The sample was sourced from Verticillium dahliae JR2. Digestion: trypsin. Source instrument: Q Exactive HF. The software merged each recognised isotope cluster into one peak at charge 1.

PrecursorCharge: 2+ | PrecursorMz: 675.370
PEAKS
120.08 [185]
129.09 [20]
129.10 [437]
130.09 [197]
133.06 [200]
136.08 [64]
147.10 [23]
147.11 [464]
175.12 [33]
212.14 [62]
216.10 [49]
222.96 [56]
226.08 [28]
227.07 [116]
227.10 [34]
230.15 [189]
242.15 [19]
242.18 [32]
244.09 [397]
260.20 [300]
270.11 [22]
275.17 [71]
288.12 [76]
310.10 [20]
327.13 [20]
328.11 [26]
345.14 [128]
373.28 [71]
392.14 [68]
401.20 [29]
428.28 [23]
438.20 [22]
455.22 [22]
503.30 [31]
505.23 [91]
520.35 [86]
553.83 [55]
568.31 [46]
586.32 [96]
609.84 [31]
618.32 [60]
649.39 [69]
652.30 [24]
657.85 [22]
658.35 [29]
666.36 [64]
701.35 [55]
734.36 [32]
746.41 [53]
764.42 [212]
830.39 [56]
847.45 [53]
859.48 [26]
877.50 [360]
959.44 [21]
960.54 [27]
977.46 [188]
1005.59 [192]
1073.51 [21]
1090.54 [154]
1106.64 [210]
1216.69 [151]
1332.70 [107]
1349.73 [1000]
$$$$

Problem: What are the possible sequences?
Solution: DQTKIDEFLIK - 0.99

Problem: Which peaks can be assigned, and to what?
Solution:
120.08: imm. F
129.10: y1-H2O
130.09: y1-NH3
147.11: y1
212.14: internal-TK-H2O
216.10: a2
226.08: b2-H2O
227.07: b2-NH3
230.15: internal-TK
242.18: y2-H2O
244.09: b2
260.20: y2
327.13: b3-H2O
328.11: b3-NH3
345.14: b3
373.28: y3
392.14: internal-DEF
455.22: b4-H2O
503.30: y8 2+
505.23: internal-IDEF
520.35: y4
553.83: y9 2+
568.31: b5-H2O
586.32: b5
649.39: y5
666.36: parent-H2O 2+
701.35: b6
746.41: y6-H2O
764.42: y6
830.39: b7
859.48: y7-H2O
877.50: y7
959.44: b8-H2O
977.46: b8
1005.59: y8
1073.51: b9-NH3
1090.54: b9
1106.64: y9
1216.69: y10-H2O
1349.73: parent